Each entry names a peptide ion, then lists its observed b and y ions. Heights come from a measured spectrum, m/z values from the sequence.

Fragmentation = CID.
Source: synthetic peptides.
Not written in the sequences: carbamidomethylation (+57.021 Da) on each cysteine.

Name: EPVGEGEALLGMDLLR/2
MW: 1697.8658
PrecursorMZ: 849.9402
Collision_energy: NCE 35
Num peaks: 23
288.203 2 y2
401.287 7 y3
512.235 2 b5
516.314 17 y4
647.354 11 y5
687.358 10 y13^2+
698.299 3 b7
704.376 100 y6
736.893 5 y14^2+
769.336 4 b8
785.419 6 y15^2+
817.460 58 y7
882.420 5 b9
930.544 30 y8
995.504 10 b10
1001.581 36 y9
1052.526 2 b11
1130.624 8 y10
1183.566 2 b12
1187.645 41 y11
1298.593 2 b13
1316.688 3 y12
1373.709 8 y13

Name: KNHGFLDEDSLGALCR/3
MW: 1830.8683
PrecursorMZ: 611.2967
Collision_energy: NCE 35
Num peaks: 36
224.620 1 y3^2+
243.145 1 b2
335.150 7 y2
345.192 3 y6^2+
349.193 2 b6^2+
388.708 2 y7^2+
406.706 5 b7^2+
437.226 2 b4
448.234 20 y3
471.227 5 b8^2+
510.743 4 y9^2+
519.271 21 y4
528.741 14 b9^2+
568.256 2 y10^2+
572.257 22 b10^2+
576.292 100 y5
584.294 11 b5
624.798 2 y11^2+
628.799 66 b11^2+
657.310 22 b12^2+
689.376 13 y6
692.828 14 b13^2+
697.378 5 b6
698.332 1 y12^2+
726.843 2 y13^2+
749.370 14 b14^2+
776.408 11 y7
795.372 6 y14^2+
812.405 4 b7
829.386 4 b15^2+
852.394 5 y15^2+
891.435 5 y8
941.448 2 b8
1020.478 3 y9
1056.474 2 b9
1143.506 3 b10

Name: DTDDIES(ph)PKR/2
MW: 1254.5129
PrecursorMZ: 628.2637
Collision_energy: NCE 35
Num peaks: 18
217.082 3 b2
303.214 1 y2
332.109 2 b3
400.267 13 y3
405.199 2 y6^2+
447.136 11 b4
462.713 11 y7^2+
520.226 8 y8^2+
560.220 7 b5
567.265 12 y4
570.750 100 y9^2+
689.262 5 b6
696.308 7 y5
809.392 6 y6
856.261 5 b7
924.419 2 y7
1039.446 2 y8
1081.409 2 b9

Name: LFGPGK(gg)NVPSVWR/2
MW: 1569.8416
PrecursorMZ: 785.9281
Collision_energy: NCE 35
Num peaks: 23
361.198 14 y2
460.267 3 y3
547.299 5 y4
550.304 3 y8^2+
578.815 5 y9^2+
627.341 45 y10^2+
644.352 100 y5
655.852 94 y11^2+
698.872 2 b12^2+
714.393 15 b6
729.386 37 y12^2+
743.420 14 y6
828.436 5 b7
857.463 29 y7
927.505 39 b8
1024.557 2 b9
1099.601 3 y8
1111.589 1 b10
1156.622 2 y9
1210.658 8 b11
1253.675 2 y10
1310.696 5 y11
1396.737 4 b12

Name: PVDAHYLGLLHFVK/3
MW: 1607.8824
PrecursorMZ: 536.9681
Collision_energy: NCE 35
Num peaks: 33
197.128 9 b2
246.181 4 y2
260.629 6 b5^2+
312.155 5 b3
322.200 2 y5^2+
342.161 24 b6^2+
378.742 3 y6^2+
383.193 2 b4
393.250 7 y3
398.703 12 b7^2+
407.253 14 y7^2+
427.214 5 b8^2+
463.795 3 y8^2+
483.756 5 b9^2+
520.251 66 b5
530.309 15 y4
545.326 3 y9^2+
608.827 11 b11^2+
613.856 10 y10^2+
643.393 10 y5
649.374 7 y11^2+
682.362 16 b12^2+
683.315 10 b6
706.888 100 y12^2+
731.896 28 b13^2+
756.477 34 y6
796.399 2 b7
813.498 34 y7
853.420 3 b8
926.582 11 y8
966.504 4 b9
1079.588 1 b10
1089.646 2 y9

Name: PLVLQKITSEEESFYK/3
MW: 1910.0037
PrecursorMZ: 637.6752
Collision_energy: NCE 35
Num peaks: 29
211.144 8 b2
310.213 9 b3
396.771 6 b7^2+
423.297 3 b4
447.295 1 b8^2+
457.245 1 y3
509.722 1 y8^2+
544.277 10 y4
551.355 4 b5
555.332 2 b10^2+
560.246 2 y9^2+
616.788 3 y10^2+
619.853 6 b11^2+
673.319 4 y5
679.450 4 b6
680.835 5 y11^2+
684.374 2 b12^2+
727.891 2 b13^2+
744.864 10 y12^2+
792.534 5 b7
801.406 39 y13^2+
802.362 15 y6
850.941 100 y14^2+
893.582 2 b8
907.483 18 y15^2+
931.404 4 y7
1018.436 8 y8
1119.484 11 y9
1232.568 4 y10

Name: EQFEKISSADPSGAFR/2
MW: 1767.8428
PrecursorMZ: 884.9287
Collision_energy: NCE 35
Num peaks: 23
405.177 2 b3
534.219 1 b4
616.793 2 b11^2+
618.323 4 y12^2+
634.331 100 y6
662.314 2 b5
682.844 2 y13^2+
749.358 7 y7
756.378 6 y14^2+
775.398 13 b6
820.395 10 y8
862.430 4 b7
907.427 7 y9
949.463 2 b8
994.459 32 y10
1020.500 2 b9
1107.543 18 y11
1135.527 45 b10
1235.638 7 y12
1364.680 2 y13
1447.670 2 b14
1511.749 1 y14
1594.738 1 b15

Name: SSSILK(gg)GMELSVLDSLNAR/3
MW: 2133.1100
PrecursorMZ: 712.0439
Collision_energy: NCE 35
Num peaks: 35
246.156 3 y2
360.199 19 y3
375.187 2 b4
394.717 2 y7^2+
444.251 3 y8^2+
473.283 14 y4
488.271 10 b5
524.261 5 b9^2+
544.309 5 y10^2+
560.315 24 y5
580.803 5 b10^2+
608.830 7 y11^2+
624.319 10 b11^2+
673.853 18 b12^2+
674.350 28 y12^2+
675.342 80 y6
702.861 6 y13^2+
730.409 32 b6
788.426 100 y7
823.930 9 y14^2+
831.424 16 b15^2+
880.472 12 y15^2+
887.495 16 y8
918.471 6 b8
937.014 4 y16^2+
944.988 4 b17^2+
974.527 10 y9
980.530 8 y17^2+
1047.514 5 b9
1087.611 2 y10
1160.598 4 b10
1216.653 2 y11
1247.630 2 b11
1346.698 2 b12
1347.694 1 y12

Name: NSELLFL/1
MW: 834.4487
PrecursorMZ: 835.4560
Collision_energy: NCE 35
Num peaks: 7
331.125 2 b3
392.254 1 y3
444.209 13 b4
505.338 3 y4
557.293 53 b5
704.361 100 b6
721.413 2 y6

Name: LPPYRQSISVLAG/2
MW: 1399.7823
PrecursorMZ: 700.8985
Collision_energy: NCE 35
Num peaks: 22
260.160 2 y3
359.229 1 y4
421.730 2 b7^2+
446.261 2 y5
465.772 4 y9^2+
478.272 1 b8^2+
521.788 5 b9^2+
571.322 66 b10^2+
595.830 7 y11^2+
627.361 5 b5
627.864 100 b11^2+
644.356 23 y12^2+
646.377 1 y7
663.382 97 b12^2+
755.420 2 b6
842.452 8 b7
930.537 2 y9
955.536 16 b8
1042.568 4 b9
1141.636 14 b10
1190.653 15 y11
1254.720 1 b11

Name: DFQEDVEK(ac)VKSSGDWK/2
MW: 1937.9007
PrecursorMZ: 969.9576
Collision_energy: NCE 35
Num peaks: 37
333.192 60 y2
391.161 6 b3
448.219 3 y3
505.241 8 y4
520.204 7 b4
538.790 3 y9^2+
592.273 15 y5
603.312 2 y10^2+
630.809 2 b10^2+
635.231 11 b5
652.846 14 y11^2+
674.325 1 b11^2+
679.305 63 y6
710.359 12 y12^2+
717.841 2 b12^2+
734.299 17 b6
746.352 1 b13^2+
774.881 19 y13^2+
803.865 2 b14^2+
807.400 76 y7
838.910 16 y14^2+
863.342 10 b7
896.905 5 b15^2+
906.468 45 y8
912.444 94 y15^2+
1033.447 27 b8
1076.573 32 y9
1132.516 40 b9
1205.616 40 y10
1304.684 30 y11
1347.643 11 b11
1419.711 22 y12
1434.675 7 b12
1491.696 8 b13
1548.754 14 y13
1606.723 100 b14
1792.802 3 b15

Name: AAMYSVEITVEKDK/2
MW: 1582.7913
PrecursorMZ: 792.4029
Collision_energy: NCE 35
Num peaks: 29
262.140 7 y2
274.122 6 b3
390.235 13 y3
437.185 4 b4
481.264 4 y8^2+
519.277 24 y4
524.217 5 b5
530.798 6 y9^2+
574.314 17 y10^2+
618.346 20 y5
623.286 7 b6
655.846 39 y11^2+
661.837 8 b12^2+
719.393 64 y6
721.366 81 y12^2+
752.328 18 b7
756.884 27 y13^2+
832.477 46 y7
865.412 8 b8
961.520 100 y8
966.460 5 b9
1060.589 49 y9
1065.529 3 b10
1147.620 87 y10
1194.571 6 b11
1310.684 31 y11
1322.666 4 b12
1437.693 21 b13
1441.724 5 y12

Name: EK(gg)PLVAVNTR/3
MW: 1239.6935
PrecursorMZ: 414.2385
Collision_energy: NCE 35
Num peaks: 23
175.119 1 y1
235.124 4 b3^2+
245.143 22 y4^2+
276.167 7 y2
280.661 79 y5^2+
291.666 1 b4^2+
330.195 16 y6^2+
341.200 33 b5^2+
372.188 8 b2
376.719 63 b6^2+
386.737 2 y7^2+
390.210 100 y3
426.253 34 b7^2+
435.264 3 y8^2+
483.274 7 b8^2+
489.278 67 y4
533.798 2 b9^2+
556.333 2 y9^2+
560.315 64 y5
582.325 54 b4
659.383 2 y6
681.393 36 b5
752.430 25 b6

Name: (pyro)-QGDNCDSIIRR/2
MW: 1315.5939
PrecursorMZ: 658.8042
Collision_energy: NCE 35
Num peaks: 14
322.714 37 y5^2+
380.227 3 y6^2+
398.131 6 b4
444.304 1 y3
460.243 2 y7^2+
517.264 100 y8^2+
557.388 2 y4
558.161 7 b5
574.777 2 y9^2+
603.288 1 y10^2+
644.420 19 y5
673.188 3 b6
760.220 3 b7
1142.490 7 b10